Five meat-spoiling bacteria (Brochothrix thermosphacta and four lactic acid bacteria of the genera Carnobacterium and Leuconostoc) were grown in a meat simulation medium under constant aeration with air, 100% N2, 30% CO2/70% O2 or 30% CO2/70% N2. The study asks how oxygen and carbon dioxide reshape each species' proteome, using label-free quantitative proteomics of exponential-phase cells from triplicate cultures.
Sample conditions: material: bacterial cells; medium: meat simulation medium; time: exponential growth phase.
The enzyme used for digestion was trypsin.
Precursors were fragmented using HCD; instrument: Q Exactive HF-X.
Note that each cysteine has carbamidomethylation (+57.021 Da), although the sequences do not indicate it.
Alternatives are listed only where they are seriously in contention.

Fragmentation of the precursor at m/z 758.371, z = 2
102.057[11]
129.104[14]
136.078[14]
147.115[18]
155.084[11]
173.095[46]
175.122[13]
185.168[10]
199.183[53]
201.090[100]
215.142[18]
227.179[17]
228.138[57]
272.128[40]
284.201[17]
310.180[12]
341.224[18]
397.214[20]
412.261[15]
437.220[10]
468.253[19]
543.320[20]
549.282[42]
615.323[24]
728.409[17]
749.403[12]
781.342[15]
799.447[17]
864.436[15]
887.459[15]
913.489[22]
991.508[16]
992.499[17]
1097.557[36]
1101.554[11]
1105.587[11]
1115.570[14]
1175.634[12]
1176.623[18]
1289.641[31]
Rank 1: AEAEW(ox)NALFASYK 0.90
Modifications: oxidation on W5 | Theoretical neutral mass: 1514.7042 Da | Share of listed intensity explained: 52% | Backbone bonds with an ion: 11 of 12 | Order not fixed by the main ion series: A1-E2
Ion assignments:
- y1, 147.115
- y2, 310.180
- y3, 397.214
- y4, 468.253
- y5, 615.323
- y6, 728.409
- y7, 799.447
- y8, 913.489
- y9, 1115.570
- b2, 201.090
- b3, 272.128
- y1-H2O, 129.104
- y9-H2O, 1097.557
- y9-H2O^2, 549.282
- a2, 173.095
- Imm-E, 102.057
- Imm-Y, 136.078